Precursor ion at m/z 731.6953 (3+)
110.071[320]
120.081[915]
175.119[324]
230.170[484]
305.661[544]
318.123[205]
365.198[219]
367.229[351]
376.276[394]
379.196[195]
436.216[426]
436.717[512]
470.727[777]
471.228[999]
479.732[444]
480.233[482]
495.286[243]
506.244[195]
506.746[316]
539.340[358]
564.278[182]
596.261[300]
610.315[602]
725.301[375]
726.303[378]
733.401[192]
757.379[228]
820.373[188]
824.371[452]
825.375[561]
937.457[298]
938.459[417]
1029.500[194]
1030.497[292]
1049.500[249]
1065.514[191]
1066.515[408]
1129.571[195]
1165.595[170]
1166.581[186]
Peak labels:
m/z 175.119: y1+
m/z 596.261: y4+
m/z 725.301: y5+
m/z 824.371: y6+
m/z 937.457: y7+
m/z 1065.514: y8+
m/z 367.229: b1+
m/z 495.286: b2+
m/z 610.315: b3+
m/z 305.661: b3++
m/z 757.379: b4+
m/z 379.196: b4++
m/z 436.216: b5++
m/z 479.732: b6++
m/z 1029.500: b7+
m/z 318.123: y2-NH3+
m/z 470.727: b6-H2O++
m/z 506.244: b7-H2O++
m/z 110.071: immonium H
m/z 120.081: immonium F
m/z 230.170: whole tag
m/z 480.233: b6++ isotope
Candidates:
1) (tmt)-HQDFNSAVQLVENFC(cam)R	99%
Mods: a TMT 6/10/11-plex tag on the N-terminus and carbamidomethylation on C15
Formula: C92[13C]4H146N27[15N]O29S
Explained intensity: 58%
Bond coverage: 13 of 15
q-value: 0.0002
Order not fixed by the main ion series: N13-C15

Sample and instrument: Taxonomy: Homo sapiens. Sample details: material: vitreous humor. Enzymatic digestion was performed using trypsin. MS instrument: Orbitrap Exploris 480 | fragmentation: HCD.